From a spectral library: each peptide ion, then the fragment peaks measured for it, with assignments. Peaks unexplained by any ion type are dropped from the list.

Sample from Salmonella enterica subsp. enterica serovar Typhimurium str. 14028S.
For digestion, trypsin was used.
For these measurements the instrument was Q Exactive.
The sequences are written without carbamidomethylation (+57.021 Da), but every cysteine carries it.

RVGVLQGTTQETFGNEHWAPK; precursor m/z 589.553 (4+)
```text
226.155(0.11) "y2-H2O"
244.166(0.52) "y2"
315.203(0.19) "y3"
384.272(0.23) "a4"
412.267(1.00) "b4"
497.356(0.30) "a5"
501.281(0.20) "y4"
525.351(1.00) "b5"
625.416(0.09) "a6"
638.346(0.15) "y5"
653.410(0.39) "b6"
682.436(0.09) "a7"
710.430(0.44) "b7"
793.470(0.10) "b8-H2O"
811.482(0.12) "b8"
894.517(0.22) "b9-H2O"
938.448(0.64) "y8"
1085.523(0.55) "y9"
1186.565(0.55) "y10"
1297.600(0.30) "y11-H2O"
1315.614(0.40) "y11"
1426.648(0.43) "y12-NH3"
1526.692(0.11) "y13-H2O"
1544.705(0.16) "y13"
1702.779(0.16) "y15"
```
Assignment confidence: confident, 99%